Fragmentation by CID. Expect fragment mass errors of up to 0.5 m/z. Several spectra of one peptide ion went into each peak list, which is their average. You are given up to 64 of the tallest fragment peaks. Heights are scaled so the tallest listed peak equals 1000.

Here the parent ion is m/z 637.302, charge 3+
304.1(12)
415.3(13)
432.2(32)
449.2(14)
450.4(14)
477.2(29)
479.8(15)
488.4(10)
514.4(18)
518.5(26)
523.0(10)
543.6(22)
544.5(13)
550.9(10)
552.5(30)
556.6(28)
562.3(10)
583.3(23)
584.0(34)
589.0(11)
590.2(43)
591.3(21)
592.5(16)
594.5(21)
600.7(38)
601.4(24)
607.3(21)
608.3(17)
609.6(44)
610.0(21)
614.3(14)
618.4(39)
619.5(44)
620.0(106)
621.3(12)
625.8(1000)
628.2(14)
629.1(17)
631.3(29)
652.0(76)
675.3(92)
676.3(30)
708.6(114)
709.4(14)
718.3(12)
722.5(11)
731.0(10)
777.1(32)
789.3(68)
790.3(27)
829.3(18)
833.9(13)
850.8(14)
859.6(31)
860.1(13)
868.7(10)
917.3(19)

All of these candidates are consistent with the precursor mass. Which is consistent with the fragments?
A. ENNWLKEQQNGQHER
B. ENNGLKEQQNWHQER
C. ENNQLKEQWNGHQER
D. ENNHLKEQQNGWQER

Which one? D, ENNHLKEQQNGWQER.

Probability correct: 0.99
Peak labels:
mz,ion
432.2,y3
675.3,y5
789.3,y6
652.0,y10++
708.6,y11++
777.1,y12++
477.2,b4-H2O
590.2,b5-H2O
676.3,y5 iso1
790.3,y6 iso1